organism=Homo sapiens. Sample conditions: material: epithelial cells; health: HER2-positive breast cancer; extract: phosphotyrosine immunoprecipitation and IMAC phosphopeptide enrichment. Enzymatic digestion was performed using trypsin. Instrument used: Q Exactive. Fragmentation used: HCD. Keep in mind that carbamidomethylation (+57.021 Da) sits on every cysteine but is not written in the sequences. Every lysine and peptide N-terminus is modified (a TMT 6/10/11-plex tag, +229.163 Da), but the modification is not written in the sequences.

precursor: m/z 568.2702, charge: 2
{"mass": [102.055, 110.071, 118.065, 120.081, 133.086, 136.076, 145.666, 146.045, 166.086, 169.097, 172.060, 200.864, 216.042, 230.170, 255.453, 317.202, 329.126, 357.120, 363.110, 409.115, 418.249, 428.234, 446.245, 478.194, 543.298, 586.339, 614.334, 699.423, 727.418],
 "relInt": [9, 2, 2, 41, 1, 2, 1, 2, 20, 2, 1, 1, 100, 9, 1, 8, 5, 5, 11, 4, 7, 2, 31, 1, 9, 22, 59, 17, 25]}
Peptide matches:
1) SEPALY[Phospho]F	0.99
Theoretical neutral mass: 1134.5201 Da
Intensity explained: 94%
Protein: Taperin (TPRN, Q4KMQ1)
Location: 705-711
Peak assignments:
216.042: Y(ph) immonium
614.334: b4
120.081: F immonium
446.245: b2
727.418: b5
586.339: a4
166.086: y1
699.423: a5
102.055: E immonium
230.170: intact tag
543.298: b3
317.202: b1
418.249: a2
357.120: internal-LY[Phospho]
329.126: internal-LY[Phospho]-CO
409.115: y2
169.097: internal-PA
136.076: Y immonium
428.234: b2-H2O